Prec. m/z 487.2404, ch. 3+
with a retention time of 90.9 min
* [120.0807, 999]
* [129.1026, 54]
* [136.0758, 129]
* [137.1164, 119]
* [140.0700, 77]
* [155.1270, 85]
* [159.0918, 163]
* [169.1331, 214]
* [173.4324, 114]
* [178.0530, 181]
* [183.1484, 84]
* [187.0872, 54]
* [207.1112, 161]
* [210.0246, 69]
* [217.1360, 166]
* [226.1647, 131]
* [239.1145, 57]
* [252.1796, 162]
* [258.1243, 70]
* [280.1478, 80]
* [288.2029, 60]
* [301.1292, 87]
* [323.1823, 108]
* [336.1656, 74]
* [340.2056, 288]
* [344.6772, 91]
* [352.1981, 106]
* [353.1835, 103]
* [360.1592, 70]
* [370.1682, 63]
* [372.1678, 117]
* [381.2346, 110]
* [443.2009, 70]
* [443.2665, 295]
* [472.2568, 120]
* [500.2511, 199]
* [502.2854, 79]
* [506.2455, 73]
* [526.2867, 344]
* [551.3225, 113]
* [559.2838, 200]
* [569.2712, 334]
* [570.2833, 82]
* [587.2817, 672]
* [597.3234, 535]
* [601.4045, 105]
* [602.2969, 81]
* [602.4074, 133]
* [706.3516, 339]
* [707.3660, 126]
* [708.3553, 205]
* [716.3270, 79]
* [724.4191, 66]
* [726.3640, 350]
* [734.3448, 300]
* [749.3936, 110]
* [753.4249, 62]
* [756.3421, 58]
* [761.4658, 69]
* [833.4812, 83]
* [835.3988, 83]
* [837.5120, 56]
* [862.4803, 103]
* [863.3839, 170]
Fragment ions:
155.1270 y1
226.1647 y2
340.2056 y3
526.2867 y4
597.3234 y5
726.3640 y6
353.1835 b3
500.2511 b4
587.2817 b5
734.3448 b6
863.3839 b7
137.1164 y1-18
323.1823 y3-17
708.3553 y6-18
207.1112 b2-17
569.2712 b5-18
716.3270 b6-18
472.2568 a4
559.2838 a5
706.3516 a6
835.3988 a7
258.1243 internal AW
301.1292 internal WN
372.1678 internal AWN
443.2009 internal AWNA
120.0807 F immonium
159.0918 W immonium
Shortlist:
1. GR[Label:13C(6)15N(4)]EFSFEAWNAK[Label:13C(6)15N(2)]: firm
Molecular formula: C54[13C]12H92N12[15N]6O19
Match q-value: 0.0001
From protein: General transcription factor II-I (GTF2I, P78347)
Protein positions: 718-729
Precursor neutral mass: 1458.699 Da
Order taken from the database: G1-E3

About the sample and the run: In terms of species, the sample is from Homo sapiens. Conditions of this sample: strain: HEK293T; material: cells; extract: FLAG pull-down of PP7-tagged RNA. Proteolytic enzyme: trypsin. Instrument: Orbitrap Fusion; fragmentation: HCD.